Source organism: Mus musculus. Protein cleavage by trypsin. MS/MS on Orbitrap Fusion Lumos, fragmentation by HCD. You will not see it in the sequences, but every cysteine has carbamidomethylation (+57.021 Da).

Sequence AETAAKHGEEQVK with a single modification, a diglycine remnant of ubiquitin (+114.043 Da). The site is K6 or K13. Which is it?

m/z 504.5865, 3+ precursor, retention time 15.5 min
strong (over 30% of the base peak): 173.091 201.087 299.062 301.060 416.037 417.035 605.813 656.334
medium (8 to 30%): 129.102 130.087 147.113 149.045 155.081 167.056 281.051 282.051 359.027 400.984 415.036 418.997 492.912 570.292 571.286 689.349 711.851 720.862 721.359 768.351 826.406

Modification site K6, peptide AETAAK[+114.0429]HGEEQVK. The evidence from y1 at 147.113, y6 at 689.349 and y7 at 826.406 fits K6 and not K13.

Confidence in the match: 0.99
Peak labels:
y1-H2O	129.102
y1-NH3	130.087
y1	147.113
a2	173.091
b2	201.087
y9++	570.292
y10++	605.813
y11++	656.334
y6	689.349
y12-H2O++	711.851
y12++	720.862
y12++ M+1	721.359
y7	826.406